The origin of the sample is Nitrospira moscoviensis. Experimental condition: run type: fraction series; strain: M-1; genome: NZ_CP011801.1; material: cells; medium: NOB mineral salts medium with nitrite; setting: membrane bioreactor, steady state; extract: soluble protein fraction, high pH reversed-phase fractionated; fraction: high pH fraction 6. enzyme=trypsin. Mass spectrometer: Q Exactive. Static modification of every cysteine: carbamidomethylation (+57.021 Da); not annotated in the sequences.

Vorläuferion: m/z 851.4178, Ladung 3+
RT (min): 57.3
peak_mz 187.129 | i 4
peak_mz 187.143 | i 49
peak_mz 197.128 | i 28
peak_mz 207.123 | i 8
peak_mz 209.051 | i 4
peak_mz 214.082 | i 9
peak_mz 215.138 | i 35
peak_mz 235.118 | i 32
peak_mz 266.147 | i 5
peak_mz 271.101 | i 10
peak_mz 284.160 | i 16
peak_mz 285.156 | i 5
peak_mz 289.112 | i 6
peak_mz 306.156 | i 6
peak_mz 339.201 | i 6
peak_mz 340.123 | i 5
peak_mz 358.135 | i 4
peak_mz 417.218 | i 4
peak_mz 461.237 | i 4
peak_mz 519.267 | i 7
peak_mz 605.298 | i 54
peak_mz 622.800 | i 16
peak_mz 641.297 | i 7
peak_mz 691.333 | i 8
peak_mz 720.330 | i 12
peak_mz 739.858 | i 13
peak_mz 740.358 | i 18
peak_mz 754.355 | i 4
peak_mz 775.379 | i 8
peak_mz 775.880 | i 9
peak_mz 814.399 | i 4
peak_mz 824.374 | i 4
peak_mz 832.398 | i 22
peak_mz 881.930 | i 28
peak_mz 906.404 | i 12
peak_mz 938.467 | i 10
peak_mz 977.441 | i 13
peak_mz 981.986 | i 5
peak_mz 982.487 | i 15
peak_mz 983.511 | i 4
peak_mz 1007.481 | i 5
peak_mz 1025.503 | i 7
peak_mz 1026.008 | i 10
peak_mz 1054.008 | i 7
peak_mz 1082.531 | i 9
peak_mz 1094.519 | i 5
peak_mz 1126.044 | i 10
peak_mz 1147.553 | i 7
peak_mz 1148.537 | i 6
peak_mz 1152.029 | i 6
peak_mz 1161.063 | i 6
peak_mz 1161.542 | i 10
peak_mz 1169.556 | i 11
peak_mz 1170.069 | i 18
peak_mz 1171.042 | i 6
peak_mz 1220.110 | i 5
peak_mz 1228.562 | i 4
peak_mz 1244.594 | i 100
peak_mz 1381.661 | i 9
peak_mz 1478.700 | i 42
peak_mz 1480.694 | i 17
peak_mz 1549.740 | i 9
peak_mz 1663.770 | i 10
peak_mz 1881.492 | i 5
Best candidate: ITSSGGSSIVNAPHPGLAWDSTNQR (0.99)
Mods: none; Formula: C108H170N34O38; Calculated monoisotopic mass: 2551.2415 Da; Error: -3.9 ppm; Cleavages seen: 19 of 24; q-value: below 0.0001; Observed mass: 2551.232 Da; Order not fixed by the main ion series: I1-T2, G16-L17, S21-T22, N23-R25
Fragment assignments: {"a2": 187.143, "b2-H2O": 197.128, "int PH-CO": 207.123, "b2": 215.138, "int PH": 235.118, "b3-H2O": 284.160, "int VNA": 285.156, "int SSGG": 289.112, "int APH": 306.156, "int PGLA": 339.201, "y3": 417.218, "y5": 605.298, "y11²⁺": 622.800, "y12²⁺": 691.333, "y6": 720.330, "y13²⁺": 739.858, "y13²⁺+i": 740.358, "y14²⁺": 775.379, "y14²⁺+i": 775.880, "y15²⁺": 832.398, "y16²⁺": 881.930, "y7": 906.404, "y17²⁺": 938.467, "y8": 977.441, "y18²⁺": 981.986, "y19²⁺": 1025.503, "y19²⁺+i": 1026.008, "y20²⁺": 1054.008, "y21²⁺": 1082.531, "y22²⁺": 1126.044, "y10": 1147.553, "y23-NH3²⁺": 1161.063, "y23²⁺": 1169.556, "y11": 1244.594, "y12": 1381.661, "y13": 1478.700, "y14": 1549.740, "y15": 1663.770}